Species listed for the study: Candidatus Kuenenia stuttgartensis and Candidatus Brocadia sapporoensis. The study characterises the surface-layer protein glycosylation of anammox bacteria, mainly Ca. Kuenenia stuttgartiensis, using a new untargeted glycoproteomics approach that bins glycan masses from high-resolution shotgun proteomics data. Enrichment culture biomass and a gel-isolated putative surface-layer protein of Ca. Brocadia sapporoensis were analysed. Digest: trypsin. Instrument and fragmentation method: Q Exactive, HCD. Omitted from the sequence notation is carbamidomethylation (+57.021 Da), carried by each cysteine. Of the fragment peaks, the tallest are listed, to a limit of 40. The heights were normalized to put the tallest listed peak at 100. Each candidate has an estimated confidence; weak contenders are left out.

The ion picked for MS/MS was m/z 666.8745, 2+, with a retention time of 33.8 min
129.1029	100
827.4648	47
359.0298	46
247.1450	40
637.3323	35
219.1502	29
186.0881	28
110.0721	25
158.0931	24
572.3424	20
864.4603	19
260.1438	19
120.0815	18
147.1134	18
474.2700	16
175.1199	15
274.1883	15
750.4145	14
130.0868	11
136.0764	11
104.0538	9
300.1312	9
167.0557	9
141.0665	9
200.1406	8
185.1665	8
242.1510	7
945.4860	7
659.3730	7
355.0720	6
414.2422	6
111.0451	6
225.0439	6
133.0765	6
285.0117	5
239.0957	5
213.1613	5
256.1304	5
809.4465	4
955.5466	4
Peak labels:
129.1029	y1-18
827.4648	y9
247.1450	b2
219.1502	a2
572.3424	y6
120.0815	F immonium
147.1134	y1
130.0868	y1-17
104.0538	M immonium
659.3730	y7
256.1304	internal-PAS
Peptide candidates:
1) VFMKPASPGTGIK (prob. 99%)
Modified residues: none; Elemental formula: C61H101N15O16S; Explained intensity: 45%; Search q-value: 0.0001; From protein: Small ribosomal subunit protein uS5 (rpsE, Q1Q159); Residues: 93-105; Species: Kuenenia stuttgartiensis; Measured neutral mass: 1331.734 Da; Residues the ladder does not order: V1-F2, M3-K4, P5-A6, P8-I12